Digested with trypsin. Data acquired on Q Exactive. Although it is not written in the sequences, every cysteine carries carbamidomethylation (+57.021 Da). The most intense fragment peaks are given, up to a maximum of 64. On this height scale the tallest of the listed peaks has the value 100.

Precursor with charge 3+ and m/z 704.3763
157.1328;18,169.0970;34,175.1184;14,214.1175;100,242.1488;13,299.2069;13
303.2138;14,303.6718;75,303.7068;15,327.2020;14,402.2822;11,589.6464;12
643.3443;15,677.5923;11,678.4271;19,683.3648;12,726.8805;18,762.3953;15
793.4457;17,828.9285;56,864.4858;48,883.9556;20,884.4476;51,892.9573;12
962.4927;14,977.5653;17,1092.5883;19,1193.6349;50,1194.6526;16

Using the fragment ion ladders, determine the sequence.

The precursor at m/z 704.3763 with charge 3+ has a neutral mass of 2110.107 Da.

Start at 19.018 (water plus a proton) and follow the y series from the C-terminus:
y1 175.1184: +156.1006 = R
y2 303.2138: +128.0954 = K
y3 402.2822: +99.0684 = V
y5 678.4271: +276.1449 = perhaps L/I + Y (order unknown)
y6 793.4457: +115.0186 = D
y7 864.4858: +71.0401 = A
y8 977.5653: +113.0795 = L/I
y9 1092.5883: +115.0230 = D
y10 1193.6349: +101.0466 = T
The whole peptide (MH+) lies 917.48 above the last y ion, matching residues left unassigned

Beginning at a proton (1.007), read the b ions from the N-terminus:
b? 214.1175: +213.1102 = perhaps G + R, or N + V (order unknown)
b? 327.2020: +113.0845 = L/I

Given the precursor mass, the b ion at 327.2020 and the y ion at 1193.6349 break bonds that are 591.28 apart: residues left unassigned

These steps get as far as {213.1102}L{591.28}TDLAD{276.1449}VKR, leaving the gaps open. I and L are not distinguished.

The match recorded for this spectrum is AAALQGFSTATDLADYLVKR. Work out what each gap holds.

- AAA: calculated 213.111, observed 213.1102
- QGFSTA: calculated 591.265, observed 591.28
- YL: calculated 276.147, observed 276.1449
Calculated mass 2110.106 Da; observed 2110.107 Da.

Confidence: very high
Assignments: b3 = 214.12, y15²⁺ = 828.93, y16-NH3²⁺ = 884.45, y10 = 1193.63, y7 = 864.49, y16-H2O²⁺ = 883.96, y5 = 678.43, y9 = 1092.59, y13²⁺ = 726.88, y6 = 793.45, y8 = 977.57, b4 = 327.20, y1 = 175.12, y2 = 303.21, a4 = 299.21, internal LQ = 242.15, y12²⁺ = 683.36, y16²⁺ = 892.96, y3 = 402.28